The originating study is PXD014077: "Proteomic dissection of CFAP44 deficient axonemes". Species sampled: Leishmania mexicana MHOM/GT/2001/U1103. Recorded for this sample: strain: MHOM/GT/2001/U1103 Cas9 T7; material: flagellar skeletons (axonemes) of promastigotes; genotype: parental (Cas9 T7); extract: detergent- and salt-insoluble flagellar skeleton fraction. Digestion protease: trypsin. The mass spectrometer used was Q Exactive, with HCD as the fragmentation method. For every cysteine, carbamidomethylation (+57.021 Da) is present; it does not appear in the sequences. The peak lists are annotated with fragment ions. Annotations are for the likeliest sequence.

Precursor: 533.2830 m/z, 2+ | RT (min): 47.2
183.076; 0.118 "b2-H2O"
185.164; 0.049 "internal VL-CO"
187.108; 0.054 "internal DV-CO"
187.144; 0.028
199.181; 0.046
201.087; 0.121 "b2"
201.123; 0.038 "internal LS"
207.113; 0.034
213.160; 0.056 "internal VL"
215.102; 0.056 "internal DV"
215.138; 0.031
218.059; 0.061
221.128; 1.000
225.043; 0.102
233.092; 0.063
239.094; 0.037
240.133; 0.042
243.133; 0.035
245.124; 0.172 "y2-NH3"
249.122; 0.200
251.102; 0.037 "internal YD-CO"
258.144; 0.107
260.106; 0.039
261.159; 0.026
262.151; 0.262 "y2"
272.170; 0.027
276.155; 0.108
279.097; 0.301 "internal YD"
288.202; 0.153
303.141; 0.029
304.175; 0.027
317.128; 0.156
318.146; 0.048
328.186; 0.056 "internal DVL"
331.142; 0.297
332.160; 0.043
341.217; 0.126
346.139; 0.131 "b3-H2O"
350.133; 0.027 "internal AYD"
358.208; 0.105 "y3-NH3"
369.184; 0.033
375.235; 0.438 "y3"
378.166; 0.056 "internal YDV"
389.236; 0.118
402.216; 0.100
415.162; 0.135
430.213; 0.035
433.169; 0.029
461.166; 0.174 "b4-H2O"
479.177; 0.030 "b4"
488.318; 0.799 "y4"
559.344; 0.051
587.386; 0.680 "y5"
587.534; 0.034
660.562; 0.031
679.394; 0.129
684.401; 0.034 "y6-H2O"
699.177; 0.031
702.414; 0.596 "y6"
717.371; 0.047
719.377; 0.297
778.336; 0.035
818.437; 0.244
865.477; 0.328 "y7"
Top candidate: EAYDVLLSR
Confidence: near certain, 99%
Modified residues: none
Monoisotopic mass: 1064.5502 Da
Precursor error: +1.1 ppm
Share of listed intensity explained: 53%
Bond coverage: 6 of 8
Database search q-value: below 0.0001
From protein: J domain-containing protein (LMXM_33_0040, E9B4H0)
Precursor neutral mass: 1064.551 Da
Residues whose order the peaks leave open: E1-A2, S8-R9